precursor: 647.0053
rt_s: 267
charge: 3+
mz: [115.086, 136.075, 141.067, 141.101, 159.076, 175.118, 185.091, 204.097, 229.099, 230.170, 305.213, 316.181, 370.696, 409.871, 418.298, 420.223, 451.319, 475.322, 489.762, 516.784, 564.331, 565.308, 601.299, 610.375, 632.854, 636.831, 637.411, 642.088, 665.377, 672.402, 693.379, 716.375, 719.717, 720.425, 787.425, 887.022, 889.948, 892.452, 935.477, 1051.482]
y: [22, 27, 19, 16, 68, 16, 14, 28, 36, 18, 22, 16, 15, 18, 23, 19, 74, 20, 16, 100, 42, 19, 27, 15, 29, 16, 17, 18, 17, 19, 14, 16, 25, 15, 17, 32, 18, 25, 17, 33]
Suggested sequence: [TMTpro]-TTGEENDPAT[Dehydrated]WK[TMTpro]
Estimated confidence: 85%
Alternative assignments: another sequence or form - 15%
Modifications: a TMTpro tag on the N-terminus, dehydration on T10 and a TMTpro tag on K12; Elemental formula: C73[13C]14H133N17[15N]4O28; Monoisotopic mass: 1937.9980 Da; Mass error: -2.0 ppm; Backbone bonds with an ion: 6 of 11; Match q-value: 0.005; From protein: Isoform 6 of Dynamin-1-like protein (DNM1L, O00429-6); Residues: 78-89; Taxon: Homo sapiens; Observed mass: 1937.994 Da
Ions assigned:
whole tag: 305.213
y1: 451.319
b3: 564.331
y2: 637.411
a4: 665.377
b4: 693.379
y3: 720.425
b7: 1051.482

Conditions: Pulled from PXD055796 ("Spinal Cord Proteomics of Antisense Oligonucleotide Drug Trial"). Sample from Homo sapiens. Sample conditions: run type: fraction series; material: spinal cord tissue; extract: high-pH reversed-phase peptide fraction; fraction: 56. The protein sample was treated with trypsin for digestion. The fragmentation method was HCD, and the measurements were made on Orbitrap Astral.